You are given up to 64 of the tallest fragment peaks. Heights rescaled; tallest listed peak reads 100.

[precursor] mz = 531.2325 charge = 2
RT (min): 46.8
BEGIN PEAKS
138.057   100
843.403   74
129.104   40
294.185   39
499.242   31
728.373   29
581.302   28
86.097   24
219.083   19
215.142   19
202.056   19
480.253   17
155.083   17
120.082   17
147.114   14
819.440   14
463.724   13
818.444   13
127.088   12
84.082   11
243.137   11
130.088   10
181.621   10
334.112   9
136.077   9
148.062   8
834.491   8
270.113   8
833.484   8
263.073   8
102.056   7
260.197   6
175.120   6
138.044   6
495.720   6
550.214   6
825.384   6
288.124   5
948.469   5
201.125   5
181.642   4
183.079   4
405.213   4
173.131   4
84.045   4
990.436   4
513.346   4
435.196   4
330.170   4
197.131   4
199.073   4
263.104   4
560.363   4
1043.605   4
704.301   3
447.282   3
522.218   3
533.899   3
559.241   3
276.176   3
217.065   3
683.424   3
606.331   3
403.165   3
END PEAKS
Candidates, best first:
  AM[Oxidation]DFTGEFK (secure, 99%)
PTMs: oxidation on M2
Theoretical neutral mass: 1060.4535 Da
Observed mass: 1060.450 Da
Stretches of unproven order: G6-E7
Marked peaks: 84.045 E-H2O immonium | 84.082 K-NH3 immonium | 102.056 E immonium | 120.082 F immonium | 129.104 y1-H2O | 130.088 y1-NH3 | 147.114 y1 | 155.083 b2-CH4SO | 219.083 b2 | 270.113 b3-CH4SO | 276.176 y2-H2O | 288.124 TGE internal | 294.185 y2 | 334.112 b3 | 435.196 FTGE internal | 463.724 y8-CH4SO^2+ | 480.253 y4 | 495.720 y8^2+ | 499.242 parent-CH4SO^2+ | 581.302 y5 | 704.301 b7-CH4SO | 728.373 y6 | 825.384 y7-H2O | 843.403 y7 | 990.436 y8

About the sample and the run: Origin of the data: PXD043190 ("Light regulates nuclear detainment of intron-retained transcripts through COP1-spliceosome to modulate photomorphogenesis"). Species sampled: Arabidopsis thaliana. Sample details: genotype: DCS2 overexpression (YFP tag); treatment: immunoprecipitation bait DCS2 (YFP tag). Proteolysis was carried out with trypsin. Data were collected with HCD fragmentation on Orbitrap Fusion.